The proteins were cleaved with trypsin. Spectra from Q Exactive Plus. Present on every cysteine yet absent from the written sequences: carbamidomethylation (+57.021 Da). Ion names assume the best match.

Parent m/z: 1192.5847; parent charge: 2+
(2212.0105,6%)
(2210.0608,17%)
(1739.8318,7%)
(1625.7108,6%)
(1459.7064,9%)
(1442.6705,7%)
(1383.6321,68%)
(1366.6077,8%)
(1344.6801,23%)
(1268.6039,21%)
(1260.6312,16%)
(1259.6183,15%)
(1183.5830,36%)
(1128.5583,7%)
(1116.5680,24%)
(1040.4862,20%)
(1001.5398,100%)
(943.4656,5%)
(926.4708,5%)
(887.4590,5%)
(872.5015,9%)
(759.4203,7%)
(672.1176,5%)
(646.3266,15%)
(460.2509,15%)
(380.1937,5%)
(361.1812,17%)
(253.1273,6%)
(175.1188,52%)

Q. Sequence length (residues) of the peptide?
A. The peptide has 19 residues.

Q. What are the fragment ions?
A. y1+ at 175.1188, y3+ at 361.1812, b3+ at 380.1937, y4+ at 460.2509, y5+ at 646.3266, y6+ at 759.4203, y7+ at 872.5015, y8+ at 1001.5398, b8+ at 1040.4862, y9+ at 1116.5680, parent-H2O++ at 1183.5830, b10+ at 1268.6039, y11+ at 1344.6801, b11-NH3+ at 1366.6077, b11+ at 1383.6321, y12-NH3+ at 1442.6705, y12+ at 1459.7064, b18+ at 2210.0608

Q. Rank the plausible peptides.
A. EIHQFNRDVEDEILWVGER
Certainty: very high

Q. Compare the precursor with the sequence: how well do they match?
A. m/z calculated: 1192.5851. Resulting error: -0.3 ppm.

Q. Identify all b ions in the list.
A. b3, b8, b10, b11 and b18.

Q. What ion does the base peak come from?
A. m/z 1001.5398 is labelled y8+, which refers to the last 8 residues (EILWVGER), charge 1+.